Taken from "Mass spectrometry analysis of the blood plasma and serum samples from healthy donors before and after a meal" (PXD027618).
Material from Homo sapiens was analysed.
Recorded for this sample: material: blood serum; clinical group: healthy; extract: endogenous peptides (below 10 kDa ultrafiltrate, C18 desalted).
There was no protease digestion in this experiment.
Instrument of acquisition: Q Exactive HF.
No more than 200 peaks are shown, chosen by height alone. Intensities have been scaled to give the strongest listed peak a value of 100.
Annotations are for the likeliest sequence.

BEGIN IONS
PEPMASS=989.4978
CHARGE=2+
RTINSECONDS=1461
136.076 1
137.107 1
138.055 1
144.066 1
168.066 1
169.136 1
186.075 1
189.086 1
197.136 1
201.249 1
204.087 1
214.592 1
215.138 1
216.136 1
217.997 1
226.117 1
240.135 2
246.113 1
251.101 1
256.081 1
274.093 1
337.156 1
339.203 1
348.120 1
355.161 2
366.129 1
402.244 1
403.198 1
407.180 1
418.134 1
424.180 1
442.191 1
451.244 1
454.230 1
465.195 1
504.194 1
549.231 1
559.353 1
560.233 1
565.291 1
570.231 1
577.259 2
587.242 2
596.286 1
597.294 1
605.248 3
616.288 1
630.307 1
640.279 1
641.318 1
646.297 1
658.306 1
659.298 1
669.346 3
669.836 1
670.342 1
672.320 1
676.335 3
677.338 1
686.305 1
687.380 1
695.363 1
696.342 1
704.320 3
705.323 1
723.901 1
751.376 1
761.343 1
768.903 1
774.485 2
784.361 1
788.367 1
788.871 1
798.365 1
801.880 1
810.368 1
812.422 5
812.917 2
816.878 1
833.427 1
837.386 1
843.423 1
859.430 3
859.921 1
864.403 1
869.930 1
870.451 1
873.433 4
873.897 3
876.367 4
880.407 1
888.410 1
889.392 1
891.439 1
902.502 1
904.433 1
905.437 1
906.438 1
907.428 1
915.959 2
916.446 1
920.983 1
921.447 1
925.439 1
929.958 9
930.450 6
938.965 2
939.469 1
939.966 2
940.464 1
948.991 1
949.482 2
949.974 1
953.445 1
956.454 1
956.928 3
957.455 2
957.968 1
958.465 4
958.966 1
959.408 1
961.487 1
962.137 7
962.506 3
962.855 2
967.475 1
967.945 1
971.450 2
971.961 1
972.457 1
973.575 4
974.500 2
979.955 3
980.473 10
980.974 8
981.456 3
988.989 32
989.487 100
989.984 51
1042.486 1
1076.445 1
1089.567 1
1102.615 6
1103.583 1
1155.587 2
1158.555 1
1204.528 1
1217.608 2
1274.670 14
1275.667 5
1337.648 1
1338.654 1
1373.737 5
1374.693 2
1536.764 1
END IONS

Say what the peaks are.
parent(2+) at 989.487, parent(2+)+i at 989.984, y12 at 1274.670, parent-18(2+) at 980.473, b17(2+) at 929.958, parent-18(2+)+i at 980.974, y10 at 1102.615, y15(2+) at 812.422, y13 at 1373.737, y12+i at 1275.667, b16(2+) at 873.433, b8 at 876.367, y9 at 973.575, b5 at 605.248, b6 at 704.320, y15(2+)+i at 812.917, y7 at 774.485, b3 at 355.161, a5 at 577.259, b5-18 at 587.242, b2 at 240.135, y13(2+) at 687.380, y5 at 559.353, int. DSY at 366.129, b6-18 at 686.305, b4 at 442.191, b17-17(2+) at 921.447, y16(2+) at 869.930, y14(2+) at 768.903, b16-18(2+) at 864.403, b14(2+) at 788.367, b10 at 1076.445, y14 at 1536.764, imm Y at 136.076, int. DSYV at 465.195, b11 at 1204.528, b15(2+) at 816.878, int. DSY-18 at 348.120, b7 at 761.343, int. SY at 251.101, b14(2+)+i at 788.871, b6+i at 705.323, b4-18 at 424.180, y2-18 at 215.138

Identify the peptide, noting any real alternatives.
[-17.0265]-QKDSYVGDEAQSKRGILT, 0.99

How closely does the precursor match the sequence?
theoretical_mz=989.4974; error=+0.4 ppm.

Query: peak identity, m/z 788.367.
Ion b14(2+) is the peak at m/z 788.367: the first 14 residues (QKDSYVGDEAQSKR), charge 2+.

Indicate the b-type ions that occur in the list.
b2, b3, b4, b5, b6, b7, b8, b10, b11, b14, b15, b16 and b17.

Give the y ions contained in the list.
y5, y7, y9, y10, y12, y13, y14, y15 and y16.